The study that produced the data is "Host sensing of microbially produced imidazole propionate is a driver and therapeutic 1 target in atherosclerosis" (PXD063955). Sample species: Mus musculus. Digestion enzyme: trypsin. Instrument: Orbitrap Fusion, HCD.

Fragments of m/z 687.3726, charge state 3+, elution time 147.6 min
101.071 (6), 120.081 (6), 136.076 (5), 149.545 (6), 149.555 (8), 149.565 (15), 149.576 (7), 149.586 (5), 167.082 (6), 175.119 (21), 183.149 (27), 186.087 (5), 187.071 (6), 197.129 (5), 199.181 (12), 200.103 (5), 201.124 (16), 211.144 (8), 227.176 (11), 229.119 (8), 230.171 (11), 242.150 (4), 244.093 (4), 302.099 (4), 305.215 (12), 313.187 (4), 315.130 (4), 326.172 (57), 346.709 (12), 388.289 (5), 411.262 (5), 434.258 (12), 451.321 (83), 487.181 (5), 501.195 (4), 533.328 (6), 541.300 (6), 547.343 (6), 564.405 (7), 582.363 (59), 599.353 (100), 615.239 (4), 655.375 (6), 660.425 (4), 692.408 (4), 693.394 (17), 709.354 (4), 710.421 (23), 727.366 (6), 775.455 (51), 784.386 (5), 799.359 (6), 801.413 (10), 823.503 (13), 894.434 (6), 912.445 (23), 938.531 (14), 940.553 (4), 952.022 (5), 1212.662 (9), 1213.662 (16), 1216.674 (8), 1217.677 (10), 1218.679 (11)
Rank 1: ILAQDGEGQPIDIQMK[+304.2071]
Chance of being right: 0.99
Modified residues: a TMTpro tag on K16
Theoretical neutral mass: 2059.0944 Da
Explained intensity: 44%
Bond coverage: 10 of 15
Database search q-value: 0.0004
Protein: Filamin-B (Flnb, Q80X90)
Protein's organism: Mus musculus
Neutral mass: 2059.096 Da
Assignments:
| m/z | ion |
|---|---|
| 451.321 | y1 |
| 582.363 | y2 |
| 326.172 | internal PID |
| 912.445 | b9 |
| 710.421 | y3 |
| 693.394 | y3-NH3 |
| 938.531 | y5 |
| 823.503 | y4 |
| 199.181 | a2 |
| 305.215 | whole tag |
| 227.176 | b2 |
| 894.434 | b9-H2O |
| 101.071 | imm. Q |
| 727.366 | b7 |
| 541.300 | b5 |
| 784.386 | b8 |
| 709.354 | b7-H2O |
| 315.130 | internal AQD |
| 313.187 | internal LAQ |
| 302.099 | internal DGE |
| 692.408 | y3-H2O |
| 244.093 | internal GEG |